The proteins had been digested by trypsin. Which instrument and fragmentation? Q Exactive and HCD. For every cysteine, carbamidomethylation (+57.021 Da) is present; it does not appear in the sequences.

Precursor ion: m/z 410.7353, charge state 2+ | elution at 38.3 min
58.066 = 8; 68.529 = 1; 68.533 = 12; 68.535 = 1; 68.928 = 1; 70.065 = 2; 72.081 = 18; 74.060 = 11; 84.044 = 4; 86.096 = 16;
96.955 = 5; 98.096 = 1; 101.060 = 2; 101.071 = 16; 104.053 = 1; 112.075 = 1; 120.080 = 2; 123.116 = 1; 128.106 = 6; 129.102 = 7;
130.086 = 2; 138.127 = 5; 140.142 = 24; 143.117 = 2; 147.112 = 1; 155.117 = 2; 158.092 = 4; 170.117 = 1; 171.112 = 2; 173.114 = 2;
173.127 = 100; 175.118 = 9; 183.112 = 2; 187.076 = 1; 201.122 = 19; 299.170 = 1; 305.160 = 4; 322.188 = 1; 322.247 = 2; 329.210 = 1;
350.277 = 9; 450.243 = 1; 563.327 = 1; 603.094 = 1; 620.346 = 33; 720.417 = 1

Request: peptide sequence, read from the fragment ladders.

Given a precursor m/z of 410.7353 and a charge of 2+, the neutral mass equals 819.456 Da.

For the y series, read from the C-terminus and start from water plus a proton (19.018):
y1 175.118: +156.100 = R
y2 322.188: +147.070 = F
y3 450.243: +128.055 = Q
y4 563.327: +113.084 = L/I
y5 620.346: +57.019 = G
MH+ - last y ion: 200.12 = possibly L/I + S, or T + V

So far the sequence reads <gap 200.12>GLQFR, with masses in place of the unread parts. L stands for leucine or isoleucine, which have the same mass.

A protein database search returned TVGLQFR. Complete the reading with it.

Gap 200.12 -> TV (200.116)
The whole peptide comes to 819.460 Da, against 819.456 measured.

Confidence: very high
Labelled peaks: 72.08: Imm-V; 74.06: a1; 84.04: Imm-Q-NH3; 86.10: Imm-L/I; 101.07: Imm-Q; 120.08: Imm-F; 143.12: int GL-CO; 158.09: y1-NH3; 171.11: int GL; 173.13: a2; 175.12: y1; 183.11: b2-H2O; 201.12: b2; 299.17: int GLQ; 305.16: y2-NH3; 322.19: y2; 450.24: y3; 563.33: y4; 620.35: y5